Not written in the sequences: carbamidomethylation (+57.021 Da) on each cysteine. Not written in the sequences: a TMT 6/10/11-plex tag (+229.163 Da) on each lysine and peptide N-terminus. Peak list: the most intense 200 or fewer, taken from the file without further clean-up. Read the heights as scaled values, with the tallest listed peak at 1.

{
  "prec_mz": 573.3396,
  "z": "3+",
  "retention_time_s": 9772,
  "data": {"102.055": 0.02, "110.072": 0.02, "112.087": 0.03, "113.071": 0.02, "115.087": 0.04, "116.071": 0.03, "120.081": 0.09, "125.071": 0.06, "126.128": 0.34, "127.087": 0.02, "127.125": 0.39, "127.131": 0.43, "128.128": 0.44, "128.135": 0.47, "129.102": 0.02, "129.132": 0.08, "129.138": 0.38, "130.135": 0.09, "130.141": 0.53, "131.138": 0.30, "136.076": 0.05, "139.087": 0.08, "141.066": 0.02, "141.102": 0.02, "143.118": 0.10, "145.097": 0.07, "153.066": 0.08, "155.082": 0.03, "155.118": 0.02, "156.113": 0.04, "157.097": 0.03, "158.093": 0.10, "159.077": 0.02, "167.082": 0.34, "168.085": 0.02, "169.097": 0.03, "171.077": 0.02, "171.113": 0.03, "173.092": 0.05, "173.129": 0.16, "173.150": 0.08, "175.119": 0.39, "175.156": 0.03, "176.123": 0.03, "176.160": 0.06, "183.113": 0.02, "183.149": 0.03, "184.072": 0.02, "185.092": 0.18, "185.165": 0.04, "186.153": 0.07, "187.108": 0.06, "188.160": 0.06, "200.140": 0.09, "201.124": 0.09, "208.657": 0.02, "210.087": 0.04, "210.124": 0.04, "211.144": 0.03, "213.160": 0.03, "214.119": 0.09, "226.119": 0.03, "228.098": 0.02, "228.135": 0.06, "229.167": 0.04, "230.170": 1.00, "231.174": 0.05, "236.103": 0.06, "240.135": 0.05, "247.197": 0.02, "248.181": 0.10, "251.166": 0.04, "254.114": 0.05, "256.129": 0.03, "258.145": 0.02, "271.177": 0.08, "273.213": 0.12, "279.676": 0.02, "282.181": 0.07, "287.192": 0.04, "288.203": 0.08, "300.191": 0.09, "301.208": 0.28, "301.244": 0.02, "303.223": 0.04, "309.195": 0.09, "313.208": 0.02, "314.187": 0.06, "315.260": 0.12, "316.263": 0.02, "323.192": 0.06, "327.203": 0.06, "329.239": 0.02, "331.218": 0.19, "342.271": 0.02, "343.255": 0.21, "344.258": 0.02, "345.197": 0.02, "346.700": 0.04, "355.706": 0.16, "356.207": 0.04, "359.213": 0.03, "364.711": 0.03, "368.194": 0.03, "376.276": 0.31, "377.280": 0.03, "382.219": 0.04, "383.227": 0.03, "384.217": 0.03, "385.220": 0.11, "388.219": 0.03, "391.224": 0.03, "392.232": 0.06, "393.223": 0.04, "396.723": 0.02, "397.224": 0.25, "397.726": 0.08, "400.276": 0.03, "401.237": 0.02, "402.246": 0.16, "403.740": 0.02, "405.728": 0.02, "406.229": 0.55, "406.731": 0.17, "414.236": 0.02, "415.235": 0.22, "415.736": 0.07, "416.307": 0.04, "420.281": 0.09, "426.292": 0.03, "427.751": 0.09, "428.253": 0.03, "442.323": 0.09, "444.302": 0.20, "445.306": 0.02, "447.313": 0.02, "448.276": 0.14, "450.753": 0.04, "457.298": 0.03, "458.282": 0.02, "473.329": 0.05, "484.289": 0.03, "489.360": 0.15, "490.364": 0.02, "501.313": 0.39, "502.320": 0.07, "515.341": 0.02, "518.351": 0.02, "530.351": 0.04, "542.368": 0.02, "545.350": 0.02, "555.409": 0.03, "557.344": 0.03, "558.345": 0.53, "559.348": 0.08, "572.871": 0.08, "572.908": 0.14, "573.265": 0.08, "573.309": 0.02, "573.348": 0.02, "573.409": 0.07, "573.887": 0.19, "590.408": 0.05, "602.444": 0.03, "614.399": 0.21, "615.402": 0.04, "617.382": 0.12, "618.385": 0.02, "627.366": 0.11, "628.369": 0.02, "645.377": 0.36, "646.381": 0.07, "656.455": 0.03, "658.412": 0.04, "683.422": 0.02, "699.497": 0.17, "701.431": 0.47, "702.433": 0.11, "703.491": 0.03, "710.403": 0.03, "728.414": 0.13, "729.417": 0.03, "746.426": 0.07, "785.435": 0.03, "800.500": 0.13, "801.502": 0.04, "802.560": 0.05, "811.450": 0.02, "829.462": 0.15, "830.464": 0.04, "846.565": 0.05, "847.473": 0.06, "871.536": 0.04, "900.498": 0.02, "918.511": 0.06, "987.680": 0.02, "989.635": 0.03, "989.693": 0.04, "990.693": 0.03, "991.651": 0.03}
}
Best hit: TLGGSTTAVSLVNLR
P(correct): 0.99
Modified residues: only the fixed ones | Formula: C71[13C]4H133N20[15N]O24 | Share of listed intensity explained: 53% | Precursor neutral mass: 1716.997 Da | Stretches of unproven order: none
Peak labels: 112.087: immonium R-NH3 | 126.128: reporter | 127.125: reporter | 127.131: reporter | 128.128: reporter | 128.135: reporter | 129.132: reporter | 129.138: reporter | 130.135: reporter | 130.141: reporter | 131.138: reporter | 158.093: y1-NH3 | 175.119: y1 | 176.123: y1 isotope | 228.135: internal-LGG | 230.170: cleaved tag | 231.174: cleaved tag isotope | 240.135: internal-AVS-H2O | 258.145: internal-AVS | 271.177: y2-NH3 | 282.181: internal-VSL-H2O | 288.203: y2 | 300.191: internal-VSL | 303.223: a1 | 327.203: internal-LVN | 331.218: b1 | 385.220: y3-NH3 | 402.246: y3 | 414.236: internal-SLVN | 416.307: a2 | 426.292: b2-H2O | 444.302: b2 | 445.306: b2 isotope | 473.329: a3 | 484.289: y4-NH3 | 501.313: y4 | 502.320: y4 isotope | 530.351: a4 | 558.345: b4 | 559.348: b4 isotope | 614.399: y5 | 615.402: y5 isotope | 617.382: a5 | 618.385: a5 isotope | 627.366: b5-H2O | 628.369: b5-H2O isotope | 645.377: b5 | 646.381: b5 isotope | 683.422: y6-H2O | 701.431: y6 | 702.433: y6 isotope | 728.414: b6-H2O | 729.417: b6-H2O isotope | 746.426: b6 | 800.500: y7 | 801.502: y7 isotope | 829.462: b7-H2O | 830.464: b7-H2O isotope | 847.473: b7 | 871.536: y8 | 900.498: b8-H2O | 918.511: b8

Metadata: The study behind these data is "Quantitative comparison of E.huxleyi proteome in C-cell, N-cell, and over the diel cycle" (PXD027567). This sample is of Emiliania huxleyi origin. Protease used: trypsin. These are HCD spectra acquired on Q Exactive HF.